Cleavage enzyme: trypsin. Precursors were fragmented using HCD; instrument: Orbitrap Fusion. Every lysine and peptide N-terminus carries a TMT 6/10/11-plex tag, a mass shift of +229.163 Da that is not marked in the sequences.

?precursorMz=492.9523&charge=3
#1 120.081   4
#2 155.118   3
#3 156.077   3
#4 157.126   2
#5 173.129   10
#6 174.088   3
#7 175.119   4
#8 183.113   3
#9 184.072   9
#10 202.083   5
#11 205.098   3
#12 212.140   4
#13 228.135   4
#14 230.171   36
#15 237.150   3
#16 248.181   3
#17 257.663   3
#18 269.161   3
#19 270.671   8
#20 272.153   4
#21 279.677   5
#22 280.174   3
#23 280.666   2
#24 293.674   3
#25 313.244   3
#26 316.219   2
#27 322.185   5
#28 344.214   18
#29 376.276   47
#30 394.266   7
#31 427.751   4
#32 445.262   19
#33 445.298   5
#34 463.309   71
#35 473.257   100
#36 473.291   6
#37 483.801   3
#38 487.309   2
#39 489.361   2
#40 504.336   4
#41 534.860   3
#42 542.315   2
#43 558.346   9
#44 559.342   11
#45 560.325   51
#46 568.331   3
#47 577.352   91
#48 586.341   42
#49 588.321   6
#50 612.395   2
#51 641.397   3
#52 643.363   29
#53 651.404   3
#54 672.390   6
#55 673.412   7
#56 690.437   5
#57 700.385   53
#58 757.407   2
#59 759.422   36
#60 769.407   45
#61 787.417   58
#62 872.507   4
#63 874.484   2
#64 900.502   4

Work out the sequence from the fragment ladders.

For the precursor at m/z 492.9523 in charge state 3+, the neutral mass is 1475.835 Da.

y series, C-terminal end first, starting from the mass of water plus a proton (19.018):
y1 376.276: +357.258 = K(+229.16)
y2 463.309: +87.033 = S
y3 577.352: +114.043 = N
y4 690.437: +113.085 = L/I
Beyond the last y ion, up to the whole peptide (MH+): 786.41 = an unassigned stretch

b-ion series, N-terminus onward, starting at 1.007 (a proton):
b1 344.214: +343.207 = N with the terminal +229.16
b2 473.257: +129.043 = E
b3 586.341: +113.084 = L/I
b4 643.363: +57.022 = G
b5 700.385: +57.022 = G
b6 787.417: +87.032 = S
b7 900.502: +113.085 = L/I
From the end of the b ladder to the whole peptide (MH+, less water): 558.33 = an unassigned stretch

The peptide comes out as NEIGGSLNSK, calculated mass 1475.835 Da. Telling L from I takes more than these masses.

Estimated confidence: 99%
Fragment assignments: NS-CO internal at 174.088, NS-H2O internal at 184.072, NS internal at 202.083, LN internal at 228.135, cleaved tag at 230.171, y3-H2O++ at 280.174, y3-NH3++ at 280.666, a1 at 316.219, b1 at 344.214, y1 at 376.276, a2 at 445.262, y2-H2O at 445.298, y2 at 463.309, b2 at 473.257, a3 at 558.346, y3-H2O at 559.342, y3-NH3 at 560.325, b3-H2O at 568.331, y3 at 577.352, b3 at 586.341, b4 at 643.363, a5 at 672.390, y4-NH3 at 673.412, y4 at 690.437, b5 at 700.385, a6 at 759.422, b6-H2O at 769.407, b6 at 787.417, a7 at 872.507, y7-NH3 at 874.484, b7 at 900.502